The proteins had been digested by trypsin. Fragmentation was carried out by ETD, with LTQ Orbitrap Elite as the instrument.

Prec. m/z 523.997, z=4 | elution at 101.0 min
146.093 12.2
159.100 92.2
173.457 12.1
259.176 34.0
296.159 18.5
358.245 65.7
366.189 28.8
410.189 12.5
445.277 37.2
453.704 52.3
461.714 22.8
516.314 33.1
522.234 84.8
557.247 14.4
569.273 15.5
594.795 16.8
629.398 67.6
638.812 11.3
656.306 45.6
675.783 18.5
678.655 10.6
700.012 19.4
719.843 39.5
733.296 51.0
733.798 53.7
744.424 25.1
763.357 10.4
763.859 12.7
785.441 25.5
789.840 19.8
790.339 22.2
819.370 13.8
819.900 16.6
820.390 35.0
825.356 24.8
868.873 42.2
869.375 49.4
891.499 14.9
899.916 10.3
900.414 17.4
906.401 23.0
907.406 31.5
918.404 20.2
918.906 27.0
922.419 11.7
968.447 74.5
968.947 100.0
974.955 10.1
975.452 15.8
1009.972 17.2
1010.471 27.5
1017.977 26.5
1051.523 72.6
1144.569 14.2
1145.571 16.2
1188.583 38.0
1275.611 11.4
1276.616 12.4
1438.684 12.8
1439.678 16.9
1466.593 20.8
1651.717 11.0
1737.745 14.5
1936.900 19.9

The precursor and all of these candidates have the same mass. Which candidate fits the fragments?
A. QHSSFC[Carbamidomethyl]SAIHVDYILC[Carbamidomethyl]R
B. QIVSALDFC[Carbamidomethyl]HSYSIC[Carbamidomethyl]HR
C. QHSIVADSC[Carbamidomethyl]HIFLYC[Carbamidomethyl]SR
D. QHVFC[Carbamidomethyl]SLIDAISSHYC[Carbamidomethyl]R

QIVSALDFC[Carbamidomethyl]HSYSIC[Carbamidomethyl]HR, option B. c and z ions that find a matching peak: 4 for A, 34 for B, 4 for C and 8 for D.

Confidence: firm
Peak identities: {"146.093": "c_1", "159.100": "z_1", "259.176": "c_2", "296.159": "z_2", "358.245": "c_3", "410.189": "z_6^2", "445.277": "c_4", "453.704": "z_7^2", "516.314": "c_5", "522.234": "z_8^2", "569.273": "z_4", "594.795": "c_10^2", "629.398": "c_6", "656.306": "z_5", "675.783": "z_10^2", "719.843": "c_12^2", "733.296": "z_11^2", "733.798": "z_11^2 iso1", "744.424": "c_7", "763.357": "c_13^2", "763.859": "c_13^2 iso1", "789.840": "z_12^2", "790.339": "z_12^2 iso1", "819.370": "z_6", "819.900": "c_14^2", "825.356": "z_13^2", "868.873": "z_14^2", "869.375": "z_14^2 iso1", "891.499": "c_8", "899.916": "c_15^2", "900.414": "c_15^2 iso1", "906.401": "z_7", "907.406": "z_7+1", "918.404": "z_15^2", "918.906": "z_15^2 iso1", "922.419": "y_7", "968.447": "c_16^2", "968.947": "c_16^2 iso1", "974.955": "z_16^2", "975.452": "z_16^2 iso1", "1051.523": "c_9", "1188.583": "c_10", "1275.611": "c_11", "1276.616": "c_11 iso1", "1438.684": "c_12", "1439.678": "c_12 iso1", "1466.593": "z_11+1", "1737.745": "z_14+1"}